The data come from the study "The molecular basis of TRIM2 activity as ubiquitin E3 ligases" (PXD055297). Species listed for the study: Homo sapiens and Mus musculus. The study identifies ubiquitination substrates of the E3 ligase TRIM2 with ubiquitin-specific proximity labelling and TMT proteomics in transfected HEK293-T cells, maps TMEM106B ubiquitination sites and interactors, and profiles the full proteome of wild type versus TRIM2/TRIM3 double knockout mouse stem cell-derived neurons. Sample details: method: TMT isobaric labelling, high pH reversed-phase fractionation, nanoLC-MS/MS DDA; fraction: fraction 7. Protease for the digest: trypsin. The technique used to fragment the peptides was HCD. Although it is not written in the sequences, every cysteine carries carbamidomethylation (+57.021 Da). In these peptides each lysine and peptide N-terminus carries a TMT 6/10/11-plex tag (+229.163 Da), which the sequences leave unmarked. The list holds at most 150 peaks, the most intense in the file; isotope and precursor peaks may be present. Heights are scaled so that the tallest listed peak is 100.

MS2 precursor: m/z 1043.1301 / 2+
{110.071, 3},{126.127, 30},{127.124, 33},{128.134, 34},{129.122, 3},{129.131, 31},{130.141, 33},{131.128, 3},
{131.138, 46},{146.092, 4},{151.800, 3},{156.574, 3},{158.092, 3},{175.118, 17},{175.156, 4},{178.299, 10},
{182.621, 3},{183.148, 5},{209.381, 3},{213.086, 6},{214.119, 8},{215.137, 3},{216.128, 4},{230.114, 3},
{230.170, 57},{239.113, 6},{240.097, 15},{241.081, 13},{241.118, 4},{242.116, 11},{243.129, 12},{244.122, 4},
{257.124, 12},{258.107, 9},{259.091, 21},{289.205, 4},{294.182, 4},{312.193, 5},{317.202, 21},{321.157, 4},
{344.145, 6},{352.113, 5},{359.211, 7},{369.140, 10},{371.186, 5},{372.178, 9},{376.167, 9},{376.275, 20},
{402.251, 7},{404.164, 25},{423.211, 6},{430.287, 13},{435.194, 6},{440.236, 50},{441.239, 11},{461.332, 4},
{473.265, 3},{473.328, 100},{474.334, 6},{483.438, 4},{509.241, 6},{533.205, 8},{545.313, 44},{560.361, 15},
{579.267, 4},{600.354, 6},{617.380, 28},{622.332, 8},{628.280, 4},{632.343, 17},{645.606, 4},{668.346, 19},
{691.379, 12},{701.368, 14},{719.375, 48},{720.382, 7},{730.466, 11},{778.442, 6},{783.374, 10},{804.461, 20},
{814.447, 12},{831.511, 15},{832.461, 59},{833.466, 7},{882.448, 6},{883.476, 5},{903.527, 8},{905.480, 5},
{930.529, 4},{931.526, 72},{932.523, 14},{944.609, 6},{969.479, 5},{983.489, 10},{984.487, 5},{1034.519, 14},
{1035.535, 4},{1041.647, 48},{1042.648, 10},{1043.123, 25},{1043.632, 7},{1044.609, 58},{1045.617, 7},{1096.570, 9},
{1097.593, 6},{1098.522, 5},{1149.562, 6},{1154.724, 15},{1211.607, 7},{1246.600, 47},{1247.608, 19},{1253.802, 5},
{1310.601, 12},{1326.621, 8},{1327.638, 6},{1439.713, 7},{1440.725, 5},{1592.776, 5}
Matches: {"SIDSSIVLPLTLGSPK": 0.99}
Modified residues: only the fixed ones; Formula: C89[13C]8H167N19[15N]2O28; Monoisotopic mass: 2084.2499 Da; Precursor error: -2.0 ppm; Share of listed intensity explained: 52%; Bonds covered: 13 of 15; Observed mass: 2084.246 Da
Explained peaks: tag reporter 126.127, tag reporter 127.124, tag reporter 128.134, tag reporter 129.131, tag reporter 130.141, tag reporter 131.138, int. LT 215.137, tag ion 230.170, a1 289.205, int. PLT-H2O 294.182, int. PLT 312.193, b1 317.202, y1 376.275, b2 430.287, y2 473.328, y2 iso1 474.334, b3 545.313, y3 560.361, y4-NH3 600.354, y4 617.380, b4 632.343, a5 691.379, b5-H2O 701.368, b5 719.375, b5 iso1 720.382, y5 730.466, a6 804.461, b6-H2O 814.447, y6 831.511, b6 832.461, b6 iso1 833.466, a7 903.527, b7 931.526, b7 iso1 932.523, y9 1154.724, y10 1253.802